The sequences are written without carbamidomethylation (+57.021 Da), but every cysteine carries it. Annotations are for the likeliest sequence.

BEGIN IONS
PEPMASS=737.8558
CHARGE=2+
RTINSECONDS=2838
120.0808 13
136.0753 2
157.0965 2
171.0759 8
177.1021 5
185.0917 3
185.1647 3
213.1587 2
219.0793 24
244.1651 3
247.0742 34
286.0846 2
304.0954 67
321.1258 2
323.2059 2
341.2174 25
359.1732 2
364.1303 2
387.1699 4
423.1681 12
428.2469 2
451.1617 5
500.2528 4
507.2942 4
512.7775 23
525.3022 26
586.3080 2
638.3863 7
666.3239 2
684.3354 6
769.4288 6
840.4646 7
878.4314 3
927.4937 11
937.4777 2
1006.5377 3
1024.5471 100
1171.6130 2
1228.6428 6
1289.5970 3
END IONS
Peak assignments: 244.1651 = y2 +PK, 341.2174 = y3 +P, 428.2469 = y4 +S, 525.3022 = y5 +P, 638.3863 = y6 +L, 769.4288 = y7 +M, 840.4646 = y8 +A, 927.4937 = y9 +S, 1024.5471 = y10 +P, 512.7775 = y10^2, 1171.6130 = y11 +F, 586.3080 = y11^2, 1228.6428 = y12 +G, 247.0742 = b2 +N(deam)M, 304.0954 = b3 +G, 451.1617 = b4 +F, 323.2059 = y3-H2O, 507.2942 = y5-H2O, 1006.5377 = y10-H2O, 286.0846 = b3-H2O, 219.0793 = a2, 423.1681 = a4, 157.0965 = PS-CO internal, 185.0917 = PS internal, 387.1699 = PSAM internal, 500.2528 = PSAML internal, 120.0808 = immonium F
Candidate: N(deam)MGFPSAMLPSPPK (very high)
Mods: deamidation on N1; Calculated mass: 1473.6996 Da; Precursor mass error: -1.7 ppm; Explained intensity: 91%; Bond coverage: 11 of 13; Neutral mass: 1473.697 Da; Residues whose order the peaks leave open: N1-M2, P13-K14

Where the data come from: The sample was sourced from Homo sapiens. Ion dissociation was performed by HCD.